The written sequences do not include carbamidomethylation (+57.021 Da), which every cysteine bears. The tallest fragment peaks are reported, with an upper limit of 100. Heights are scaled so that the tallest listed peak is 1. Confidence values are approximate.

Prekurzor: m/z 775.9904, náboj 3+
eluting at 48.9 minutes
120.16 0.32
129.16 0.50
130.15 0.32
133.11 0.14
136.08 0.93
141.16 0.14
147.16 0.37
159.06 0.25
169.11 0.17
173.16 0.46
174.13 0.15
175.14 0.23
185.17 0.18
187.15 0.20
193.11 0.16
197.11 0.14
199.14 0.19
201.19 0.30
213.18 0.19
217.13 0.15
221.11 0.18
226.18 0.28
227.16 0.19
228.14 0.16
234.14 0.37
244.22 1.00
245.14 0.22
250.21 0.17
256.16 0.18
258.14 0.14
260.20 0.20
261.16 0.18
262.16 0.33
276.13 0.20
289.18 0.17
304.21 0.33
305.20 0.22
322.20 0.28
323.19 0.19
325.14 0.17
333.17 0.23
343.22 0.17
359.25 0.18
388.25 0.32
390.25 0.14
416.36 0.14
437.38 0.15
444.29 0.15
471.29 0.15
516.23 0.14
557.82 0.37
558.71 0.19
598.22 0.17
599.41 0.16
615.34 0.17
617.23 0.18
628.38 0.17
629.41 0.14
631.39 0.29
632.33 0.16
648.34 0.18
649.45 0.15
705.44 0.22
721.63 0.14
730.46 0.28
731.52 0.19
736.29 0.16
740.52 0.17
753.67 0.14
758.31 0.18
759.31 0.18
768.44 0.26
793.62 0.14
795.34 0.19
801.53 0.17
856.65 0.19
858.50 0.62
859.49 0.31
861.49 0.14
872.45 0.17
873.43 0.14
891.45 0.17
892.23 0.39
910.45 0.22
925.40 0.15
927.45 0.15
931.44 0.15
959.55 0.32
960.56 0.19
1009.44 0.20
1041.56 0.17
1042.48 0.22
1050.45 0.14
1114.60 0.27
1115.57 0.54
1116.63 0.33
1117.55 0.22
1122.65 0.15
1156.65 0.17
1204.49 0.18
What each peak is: y1 147.16, y2 244.22, y3 343.22, y4 471.29, y5 631.39, y6 730.46, y7 801.53, y8 858.50, y9 959.55, y10 1122.65, b2 262.16, b3 333.17, b7 931.44, b10 1204.49, y1-H2O 129.16, y2-H2O 226.18, a2 234.14, imm(F) 120.16, imm(Y) 136.08, y8 isotope 859.49, y9 isotope 960.56
Potential peptides:
1) NFACDCYGTDYTGAVCQVPK [0.99]
Elemental formula: C98H144N26O34S3
Calculated mass: 2324.9500 Da
Matched intensity: 32%
Bond coverage: 13 of 19
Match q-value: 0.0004
From protein: Neurexin-4 (A0A913WRN9)
Protein positions: 402-421
Observed mass: 2324.949 Da

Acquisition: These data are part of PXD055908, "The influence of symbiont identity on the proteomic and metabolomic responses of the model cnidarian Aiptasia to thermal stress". Origin (species): Exaiptasia diaphana. Recorded for this sample: material: host tissue fraction (symbionts removed). The protease used was trypsin. How were the spectra acquired? On Orbitrap Fusion Lumos, using HCD. Fragments were measured at unit resolution, so match them within 0.5 m/z.